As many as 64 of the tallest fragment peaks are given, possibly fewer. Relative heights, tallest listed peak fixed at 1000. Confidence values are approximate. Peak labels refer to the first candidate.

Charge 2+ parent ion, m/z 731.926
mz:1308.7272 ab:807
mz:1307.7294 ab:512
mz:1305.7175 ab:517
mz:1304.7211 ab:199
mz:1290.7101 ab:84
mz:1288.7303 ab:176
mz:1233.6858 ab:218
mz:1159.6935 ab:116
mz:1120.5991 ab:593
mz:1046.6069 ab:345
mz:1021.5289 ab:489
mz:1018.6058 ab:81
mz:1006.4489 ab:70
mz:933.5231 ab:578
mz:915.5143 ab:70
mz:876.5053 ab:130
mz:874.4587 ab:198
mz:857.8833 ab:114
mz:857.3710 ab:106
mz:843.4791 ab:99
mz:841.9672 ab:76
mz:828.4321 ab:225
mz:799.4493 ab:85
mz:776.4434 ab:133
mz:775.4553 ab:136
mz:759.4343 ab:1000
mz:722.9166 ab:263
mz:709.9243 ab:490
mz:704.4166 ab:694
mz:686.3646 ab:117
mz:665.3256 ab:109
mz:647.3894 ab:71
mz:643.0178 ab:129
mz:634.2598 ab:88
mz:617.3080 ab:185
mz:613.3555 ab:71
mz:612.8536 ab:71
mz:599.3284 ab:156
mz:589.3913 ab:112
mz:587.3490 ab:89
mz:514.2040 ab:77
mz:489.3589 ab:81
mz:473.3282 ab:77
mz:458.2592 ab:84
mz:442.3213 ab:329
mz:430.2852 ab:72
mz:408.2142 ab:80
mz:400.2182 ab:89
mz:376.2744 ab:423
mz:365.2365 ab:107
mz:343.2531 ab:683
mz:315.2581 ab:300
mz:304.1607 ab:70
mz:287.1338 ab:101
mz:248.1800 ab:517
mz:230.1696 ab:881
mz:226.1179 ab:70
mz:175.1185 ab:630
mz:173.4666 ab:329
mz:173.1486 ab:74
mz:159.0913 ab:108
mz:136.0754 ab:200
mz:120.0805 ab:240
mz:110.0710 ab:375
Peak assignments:
175.1185: y1
304.1607: y2
587.3490: y5
759.4343: y7
874.4587: y8
1021.5289: y9
1120.5991: y10
343.2531: b1
442.3213: b2
589.3913: b3
704.4166: b4
775.4553: b5
876.5053: b6
933.5231: b7
1046.6069: b8
1159.6935: b9
1288.7303: b10
287.1338: y2-NH3
400.2182: y3-NH3
915.5143: b7-H2O
315.2581: a1
1018.6058: a8
722.9166: precursor-H2O²⁺
120.0805: imm F
230.1696: tag ion
Proposed sequence: (tmt)-LVFDATGIIER - very high, 99%
Theoretical neutral mass: 1461.8394 Da
Cleavages seen: 10 of 10
From protein: A-kinase anchor protein 7-like phosphoesterase domain-containing protein (CTHT_0013710, G0S1I4)
Neutral mass: 1461.837 Da

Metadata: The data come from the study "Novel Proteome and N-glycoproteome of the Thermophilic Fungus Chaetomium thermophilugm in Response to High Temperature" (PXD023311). Sample organism: Thermochaetoides thermophila. Sample conditions: strain: CGMCC 3.17990; material: mycelium; medium: CCM medium; time: 3 days growth; temperature: 30, 50 and 55 °C mixed in one TMT set; fraction: 9. For digestion, trypsin was used. For these measurements the instrument was Q Exactive Plus and fragmentation was done by HCD.